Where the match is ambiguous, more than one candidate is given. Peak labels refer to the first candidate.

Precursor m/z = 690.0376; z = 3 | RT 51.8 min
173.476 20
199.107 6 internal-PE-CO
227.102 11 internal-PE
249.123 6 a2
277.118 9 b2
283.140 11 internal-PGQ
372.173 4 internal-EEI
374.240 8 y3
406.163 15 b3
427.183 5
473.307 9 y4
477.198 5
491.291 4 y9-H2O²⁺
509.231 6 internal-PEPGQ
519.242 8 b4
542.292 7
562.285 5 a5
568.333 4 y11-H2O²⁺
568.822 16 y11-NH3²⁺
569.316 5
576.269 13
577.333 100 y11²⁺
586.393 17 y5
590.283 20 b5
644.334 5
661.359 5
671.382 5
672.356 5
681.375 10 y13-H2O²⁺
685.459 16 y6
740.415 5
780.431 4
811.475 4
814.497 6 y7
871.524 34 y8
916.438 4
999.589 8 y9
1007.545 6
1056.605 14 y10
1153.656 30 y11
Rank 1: FEEIAVPEPGQGEVLVNIK
Certainty: 99%
PTMs: none
Calculated mass: 2067.0888 Da
Bond coverage: 13 of 18
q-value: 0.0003
Source protein: alcohol dehydrogenase (SJAG_01414, B6K422)
Protein positions: 23-41
Species: Schizosaccharomyces japonicus
Residues the ladder does not order: F1-E2, V6-E8, N17-K19

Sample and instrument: The sample was taken from Schizosaccharomyces japonicus. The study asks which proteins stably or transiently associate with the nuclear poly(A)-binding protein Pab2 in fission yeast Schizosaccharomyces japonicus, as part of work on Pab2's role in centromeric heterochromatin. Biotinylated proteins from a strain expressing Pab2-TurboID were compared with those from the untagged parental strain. The sample: material: vegetative cells; genotype: Pab2-TurboID fusion; treatment: bait: Pab2-TurboID proximity labeling; extract: streptavidin enrichment of biotinylated proteins. enzyme=trypsin. Tandem mass spectra were obtained on Orbitrap Fusion by means of HCD fragmentation.